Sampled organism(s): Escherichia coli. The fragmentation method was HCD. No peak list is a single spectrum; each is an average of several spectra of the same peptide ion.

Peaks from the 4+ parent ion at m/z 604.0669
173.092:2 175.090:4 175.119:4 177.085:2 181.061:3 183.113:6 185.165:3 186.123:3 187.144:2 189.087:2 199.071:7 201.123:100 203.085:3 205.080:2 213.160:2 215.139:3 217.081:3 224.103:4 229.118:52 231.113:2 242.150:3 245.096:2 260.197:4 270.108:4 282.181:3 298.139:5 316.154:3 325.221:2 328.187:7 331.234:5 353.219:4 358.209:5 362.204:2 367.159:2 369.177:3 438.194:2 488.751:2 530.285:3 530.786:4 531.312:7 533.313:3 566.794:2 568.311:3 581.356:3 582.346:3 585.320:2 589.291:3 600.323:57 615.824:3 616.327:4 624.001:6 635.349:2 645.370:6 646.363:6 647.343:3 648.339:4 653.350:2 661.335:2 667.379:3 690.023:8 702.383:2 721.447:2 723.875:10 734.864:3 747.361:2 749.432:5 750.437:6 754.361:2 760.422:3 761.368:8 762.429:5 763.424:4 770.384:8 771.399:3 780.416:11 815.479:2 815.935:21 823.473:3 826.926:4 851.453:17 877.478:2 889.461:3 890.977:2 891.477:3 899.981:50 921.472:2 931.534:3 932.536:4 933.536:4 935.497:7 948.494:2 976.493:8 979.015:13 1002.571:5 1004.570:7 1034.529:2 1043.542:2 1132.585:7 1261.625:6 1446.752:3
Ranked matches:
* DLVESAPAALK[Carbamidomethyl]EGVSKDDAEALK (90%)
* DLVESAPAALKE[Carbamidomethyl]GVSKDDAEALK (10%)
The doubt is over which residue is modified.
Molecular formula: C103H173N27O39; Theoretical neutral mass: 2412.2384 Da; Cleavages seen: 17 of 22
Assigned peaks, assuming the first: 185.165 int(LV-CO) | 189.087 int(ES-CO) | 199.071 int(ES-H2O) | 201.123 a2 | 213.160 int(LV) | 217.081 int(ES) | 229.118 b2 | 260.197 y2 | 298.139 int(VES-H2O) | 316.154 int(VES) | 328.187 b3 | 331.234 y3 | 353.219 int(PAAL) | 488.751 y9++ | 531.312 y5 | 566.794 y11++ | 600.323 y17+++ | 624.001 y18+++ | 661.335 b13-NH3++ | 667.379 int(PAALK[Carbamidomethyl]E) | 723.875 y13++ | 761.368 y7 | 780.416 y14++ | 815.935 y15++ | 851.453 y16++ | 889.461 y8 | 890.977 y17-H2O++ | 891.477 y17-H2O++ iso1 | 899.981 y17++ | 935.497 y18++ | 976.493 y9 | 979.015 y19++ | 1034.529 y20-H2O++ | 1043.542 y20++ | 1132.585 y11 | 1261.625 y12 | 1446.752 y13